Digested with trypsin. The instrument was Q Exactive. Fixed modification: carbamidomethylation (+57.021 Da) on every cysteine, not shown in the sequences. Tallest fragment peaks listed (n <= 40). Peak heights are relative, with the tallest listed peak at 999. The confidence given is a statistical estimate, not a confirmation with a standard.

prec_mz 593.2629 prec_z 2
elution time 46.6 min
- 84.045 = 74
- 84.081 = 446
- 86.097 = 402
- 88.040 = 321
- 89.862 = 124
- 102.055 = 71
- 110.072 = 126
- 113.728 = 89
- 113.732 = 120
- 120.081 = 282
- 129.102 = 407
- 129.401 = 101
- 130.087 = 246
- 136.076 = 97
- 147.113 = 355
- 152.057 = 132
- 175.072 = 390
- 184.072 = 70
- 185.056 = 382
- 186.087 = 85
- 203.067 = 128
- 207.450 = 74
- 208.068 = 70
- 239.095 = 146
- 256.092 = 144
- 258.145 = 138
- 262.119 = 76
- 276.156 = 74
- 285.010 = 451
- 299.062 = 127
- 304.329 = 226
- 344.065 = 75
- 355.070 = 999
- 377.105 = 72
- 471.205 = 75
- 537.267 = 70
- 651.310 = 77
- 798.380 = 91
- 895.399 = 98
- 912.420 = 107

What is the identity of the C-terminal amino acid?
K = lysine.

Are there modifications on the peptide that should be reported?
Nope.

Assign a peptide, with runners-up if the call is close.
DSANFNNFEK
Confidence: firm, 99%
Other candidates: none in contention

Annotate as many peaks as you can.
147.113 (y1) | 276.156 (y2) | 537.267 (y4) | 651.310 (y5) | 798.380 (y6) | 912.420 (y7) | 203.067 (b2) | 129.102 (y1-H2O) | 130.087 (y1-NH3) | 258.145 (y2-H2O) | 895.399 (y7-NH3) | 185.056 (b2-H2O) | 256.092 (b3-H2O) | 88.040 (a1) | 175.072 (a2) | 84.045 (E-H2O immonium) | 84.081 (K-NH3 immonium) | 102.055 (E immonium) | 120.081 (F immonium)

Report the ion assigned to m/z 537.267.
The signal at m/z 537.267 corresponds to y4, namely the last 4 residues (NFEK), charge 1+.

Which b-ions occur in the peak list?
b2.

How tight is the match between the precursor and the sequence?
m/z (calc) = 593.2622; error = +1.2 ppm.

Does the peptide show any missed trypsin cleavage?
No, none.